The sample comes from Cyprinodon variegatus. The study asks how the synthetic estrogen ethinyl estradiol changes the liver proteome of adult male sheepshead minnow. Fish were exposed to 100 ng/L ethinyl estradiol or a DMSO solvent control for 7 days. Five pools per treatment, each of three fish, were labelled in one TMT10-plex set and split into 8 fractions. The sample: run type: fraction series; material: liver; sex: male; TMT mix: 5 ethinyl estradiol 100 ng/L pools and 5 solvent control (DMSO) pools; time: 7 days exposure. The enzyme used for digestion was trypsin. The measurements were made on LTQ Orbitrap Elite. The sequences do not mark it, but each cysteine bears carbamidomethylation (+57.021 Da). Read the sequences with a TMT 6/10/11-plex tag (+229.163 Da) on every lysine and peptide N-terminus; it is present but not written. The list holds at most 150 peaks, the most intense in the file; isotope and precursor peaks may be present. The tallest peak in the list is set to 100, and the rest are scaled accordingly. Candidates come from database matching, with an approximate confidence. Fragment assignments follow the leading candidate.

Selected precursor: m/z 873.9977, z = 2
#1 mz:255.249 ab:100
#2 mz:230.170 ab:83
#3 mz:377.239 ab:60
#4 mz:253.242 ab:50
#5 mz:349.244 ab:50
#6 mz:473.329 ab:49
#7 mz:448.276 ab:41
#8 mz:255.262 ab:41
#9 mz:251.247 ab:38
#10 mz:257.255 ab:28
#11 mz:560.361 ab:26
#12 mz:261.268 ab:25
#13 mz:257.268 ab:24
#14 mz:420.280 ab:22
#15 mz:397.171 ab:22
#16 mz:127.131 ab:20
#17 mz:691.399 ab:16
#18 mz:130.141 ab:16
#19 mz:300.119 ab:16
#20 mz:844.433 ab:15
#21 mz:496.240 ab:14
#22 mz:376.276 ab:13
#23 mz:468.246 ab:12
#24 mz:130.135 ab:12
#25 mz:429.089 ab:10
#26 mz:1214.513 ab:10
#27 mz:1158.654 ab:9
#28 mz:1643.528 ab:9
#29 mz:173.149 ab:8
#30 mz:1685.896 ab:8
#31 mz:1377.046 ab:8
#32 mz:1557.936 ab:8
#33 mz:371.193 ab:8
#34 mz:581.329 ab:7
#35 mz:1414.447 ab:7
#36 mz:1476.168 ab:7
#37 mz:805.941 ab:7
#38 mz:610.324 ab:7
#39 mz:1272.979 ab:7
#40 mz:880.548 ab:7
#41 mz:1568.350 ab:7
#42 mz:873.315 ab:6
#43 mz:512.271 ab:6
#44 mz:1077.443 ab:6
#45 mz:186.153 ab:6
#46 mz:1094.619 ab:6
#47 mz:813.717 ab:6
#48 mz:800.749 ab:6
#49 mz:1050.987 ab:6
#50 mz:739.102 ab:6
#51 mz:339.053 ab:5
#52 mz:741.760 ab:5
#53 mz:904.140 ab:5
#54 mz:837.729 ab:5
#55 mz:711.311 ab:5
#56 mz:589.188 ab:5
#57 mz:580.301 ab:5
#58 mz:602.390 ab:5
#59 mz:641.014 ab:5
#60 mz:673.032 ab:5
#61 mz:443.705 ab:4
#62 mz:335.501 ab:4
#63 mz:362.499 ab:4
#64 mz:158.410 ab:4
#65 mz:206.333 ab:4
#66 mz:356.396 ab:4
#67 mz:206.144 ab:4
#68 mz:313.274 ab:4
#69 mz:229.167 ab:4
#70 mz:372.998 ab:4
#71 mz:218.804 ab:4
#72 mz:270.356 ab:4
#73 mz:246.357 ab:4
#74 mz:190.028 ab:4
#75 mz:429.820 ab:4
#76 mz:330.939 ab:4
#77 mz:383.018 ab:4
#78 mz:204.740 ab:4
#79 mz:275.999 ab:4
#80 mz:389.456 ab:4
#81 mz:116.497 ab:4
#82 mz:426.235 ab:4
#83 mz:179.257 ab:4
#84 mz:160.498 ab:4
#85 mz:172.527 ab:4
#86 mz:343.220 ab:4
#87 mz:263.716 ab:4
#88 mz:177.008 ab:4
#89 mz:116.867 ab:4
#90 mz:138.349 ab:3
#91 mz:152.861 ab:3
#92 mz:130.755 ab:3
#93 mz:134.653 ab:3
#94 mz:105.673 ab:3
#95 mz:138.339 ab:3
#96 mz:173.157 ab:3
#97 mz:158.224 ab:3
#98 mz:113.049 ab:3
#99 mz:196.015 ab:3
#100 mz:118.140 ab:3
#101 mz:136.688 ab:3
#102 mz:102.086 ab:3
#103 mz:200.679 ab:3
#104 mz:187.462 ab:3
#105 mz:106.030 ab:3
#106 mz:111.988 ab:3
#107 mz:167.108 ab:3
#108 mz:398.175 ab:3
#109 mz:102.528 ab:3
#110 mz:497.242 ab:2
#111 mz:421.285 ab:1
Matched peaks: 127.131: reporter ion | 130.135: reporter ion | 130.141: reporter ion | 230.170: intact tag | 300.119: internal PSD | 349.244: a1 | 376.276: y1 | 377.239: b1 | 397.171: internal PPSD | 398.175: internal PPSD M+1 | 420.280: a2 | 421.285: a2 M+1 | 448.276: b2 | 473.329: y2 | 496.240: internal PPSDV | 497.242: internal PPSDV M+1 | 512.271: internal PSDVL | 560.361: y3 | 691.399: y4 | 844.433: b6
Likeliest peptide: FAPPSDVLMSPK
ID confidence: 99%
Other candidates: none found
PTMs: only the fixed ones | Formula: C75[13C]8H133N15[15N]2O21S | Theoretical neutral mass: 1745.9792 Da | Mass error: +1.0 ppm | Intensity explained: 40% | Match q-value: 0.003 | Measured neutral mass: 1745.981 Da